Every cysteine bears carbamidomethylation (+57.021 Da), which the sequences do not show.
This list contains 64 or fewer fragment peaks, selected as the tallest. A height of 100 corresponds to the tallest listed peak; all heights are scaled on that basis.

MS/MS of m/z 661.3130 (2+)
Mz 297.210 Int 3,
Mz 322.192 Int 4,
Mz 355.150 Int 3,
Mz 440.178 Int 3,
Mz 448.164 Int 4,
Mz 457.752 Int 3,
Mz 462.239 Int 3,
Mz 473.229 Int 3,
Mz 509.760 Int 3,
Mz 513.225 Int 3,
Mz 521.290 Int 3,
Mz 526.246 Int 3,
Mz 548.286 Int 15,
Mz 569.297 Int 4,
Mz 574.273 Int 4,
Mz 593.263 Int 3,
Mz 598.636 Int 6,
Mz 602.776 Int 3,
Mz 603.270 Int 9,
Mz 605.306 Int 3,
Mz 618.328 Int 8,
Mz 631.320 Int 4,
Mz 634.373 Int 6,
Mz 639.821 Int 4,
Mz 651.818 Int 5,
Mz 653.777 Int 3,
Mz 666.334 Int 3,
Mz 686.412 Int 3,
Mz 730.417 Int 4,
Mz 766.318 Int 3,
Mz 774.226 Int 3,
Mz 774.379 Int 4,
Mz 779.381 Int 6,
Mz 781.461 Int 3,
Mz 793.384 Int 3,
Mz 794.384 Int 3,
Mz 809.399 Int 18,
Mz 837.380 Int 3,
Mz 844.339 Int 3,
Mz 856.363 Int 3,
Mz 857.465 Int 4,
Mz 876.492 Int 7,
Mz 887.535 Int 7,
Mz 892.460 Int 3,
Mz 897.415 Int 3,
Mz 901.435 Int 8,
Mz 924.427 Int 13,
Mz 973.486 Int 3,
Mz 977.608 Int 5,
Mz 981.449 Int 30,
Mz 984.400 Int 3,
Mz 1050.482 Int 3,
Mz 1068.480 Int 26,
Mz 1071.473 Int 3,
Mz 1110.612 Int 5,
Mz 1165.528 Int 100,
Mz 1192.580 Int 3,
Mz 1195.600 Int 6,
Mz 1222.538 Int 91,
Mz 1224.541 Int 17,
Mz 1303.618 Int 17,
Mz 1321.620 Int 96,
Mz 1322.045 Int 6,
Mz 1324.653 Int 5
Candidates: {"VGPSGDFNPEFR": 0.99}
PTMs: none; Molecular formula: C59H84N16O19; Theoretical neutral mass: 1320.6099 Da; Mass error: +1.2 ppm; Bonds covered: 7 of 11; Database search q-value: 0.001; Specificity: one end was not made by the enzyme
Interpreted peaks:
Mz 297.210 Int 3 = ?,
Mz 322.192 Int 4 = y2,
Mz 355.150 Int 3 = ?,
Mz 440.178 Int 3 = ?,
Mz 448.164 Int 4 = ?,
Mz 457.752 Int 3 = ?,
Mz 462.239 Int 3 = ?,
Mz 473.229 Int 3 = ?,
Mz 509.760 Int 3 = ?,
Mz 513.225 Int 3 = ?,
Mz 521.290 Int 3 = ?,
Mz 526.246 Int 3 = ?,
Mz 548.286 Int 15 = y4,
Mz 569.297 Int 4 = ?,
Mz 574.273 Int 4 = ?,
Mz 593.263 Int 3 = ?,
Mz 598.636 Int 6 = ?,
Mz 602.776 Int 3 = y11-H2O²⁺,
Mz 603.270 Int 9 = y11-NH3²⁺,
Mz 605.306 Int 3 = ?,
Mz 618.328 Int 8 = ?,
Mz 631.320 Int 4 = ?,
Mz 634.373 Int 6 = ?,
Mz 639.821 Int 4 = ?,
Mz 651.818 Int 5 = ?,
Mz 653.777 Int 3 = ?,
Mz 666.334 Int 3 = ?,
Mz 686.412 Int 3 = ?,
Mz 730.417 Int 4 = ?,
Mz 766.318 Int 3 = ?,
Mz 774.226 Int 3 = ?,
Mz 774.379 Int 4 = ?,
Mz 779.381 Int 6 = ?,
Mz 781.461 Int 3 = ?,
Mz 793.384 Int 3 = ?,
Mz 794.384 Int 3 = ?,
Mz 809.399 Int 18 = y6,
Mz 837.380 Int 3 = ?,
Mz 844.339 Int 3 = ?,
Mz 856.363 Int 3 = ?,
Mz 857.465 Int 4 = ?,
Mz 876.492 Int 7 = ?,
Mz 887.535 Int 7 = ?,
Mz 892.460 Int 3 = ?,
Mz 897.415 Int 3 = ?,
Mz 901.435 Int 8 = ?,
Mz 924.427 Int 13 = y7,
Mz 973.486 Int 3 = ?,
Mz 977.608 Int 5 = ?,
Mz 981.449 Int 30 = y8,
Mz 984.400 Int 3 = ?,
Mz 1050.482 Int 3 = ?,
Mz 1068.480 Int 26 = y9,
Mz 1071.473 Int 3 = ?,
Mz 1110.612 Int 5 = ?,
Mz 1165.528 Int 100 = y10,
Mz 1192.580 Int 3 = ?,
Mz 1195.600 Int 6 = ?,
Mz 1222.538 Int 91 = ?,
Mz 1224.541 Int 17 = ?,
Mz 1303.618 Int 17 = ?,
Mz 1321.620 Int 96 = precursor,
Mz 1322.045 Int 6 = ?,
Mz 1324.653 Int 5 = ?

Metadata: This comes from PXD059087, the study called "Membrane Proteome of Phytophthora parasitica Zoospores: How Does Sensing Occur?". Sample organism: Phytophthora nicotianae. Recorded for this sample: material: zoospore flagella membrane fraction; time: zoospore stage; medium: V8 liquid medium, then 2% water agar for 7 days, zoospores released in water; extract: membrane-enriched (Mem-PER), SDS-PAGE gel band in-gel tryptic digest. The protein sample was treated with trypsin for digestion. Which instrument? timsTOF Pro.